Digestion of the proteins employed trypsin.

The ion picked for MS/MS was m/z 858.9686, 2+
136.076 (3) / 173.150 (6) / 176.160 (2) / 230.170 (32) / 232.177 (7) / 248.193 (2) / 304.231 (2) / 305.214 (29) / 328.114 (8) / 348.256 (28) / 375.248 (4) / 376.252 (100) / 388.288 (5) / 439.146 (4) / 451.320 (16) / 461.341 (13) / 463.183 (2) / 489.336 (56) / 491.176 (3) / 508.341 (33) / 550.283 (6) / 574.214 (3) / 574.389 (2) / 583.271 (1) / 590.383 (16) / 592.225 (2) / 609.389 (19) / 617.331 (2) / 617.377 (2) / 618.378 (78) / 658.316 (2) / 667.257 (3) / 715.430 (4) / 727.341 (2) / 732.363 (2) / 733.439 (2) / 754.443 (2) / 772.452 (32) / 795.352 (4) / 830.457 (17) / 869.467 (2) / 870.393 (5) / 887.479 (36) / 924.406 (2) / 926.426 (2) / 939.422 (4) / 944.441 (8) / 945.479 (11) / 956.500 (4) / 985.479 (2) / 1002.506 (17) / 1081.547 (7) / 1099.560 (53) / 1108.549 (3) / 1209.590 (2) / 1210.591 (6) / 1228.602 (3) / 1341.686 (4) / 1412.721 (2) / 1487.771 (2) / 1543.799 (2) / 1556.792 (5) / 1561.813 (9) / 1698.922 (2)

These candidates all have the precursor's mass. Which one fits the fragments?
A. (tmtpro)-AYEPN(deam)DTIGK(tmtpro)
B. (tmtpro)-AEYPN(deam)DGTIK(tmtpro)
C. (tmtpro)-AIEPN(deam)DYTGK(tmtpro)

The answer is C.

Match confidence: 99%
Identified fragments: b1 376.252 | b3 618.378 | b2 489.336 | y7 1099.560 | y5 887.479 | y2 508.341 | y4 772.452 | intact tag 305.214 | a1 348.256 | y3 609.389 | y6 1002.506 | b5 830.457 | y1 451.320 | a3 590.383 | a2 461.341 | b6 945.479 | int. PN(deam)D 328.114 | y7-H2O 1081.547 | y8-H2O 1210.591 | y7 2+ 550.283 | b4 715.430 | y9 1341.686 | int. PN(deam)DY 491.176 | y8 1228.602 | b7 1108.549 | imm. Y 136.076 | int. PN(deam)DYT 592.225 | y6-NH3 985.479 | y5-H2O 869.467 | y4-H2O 754.443 | b8 1209.590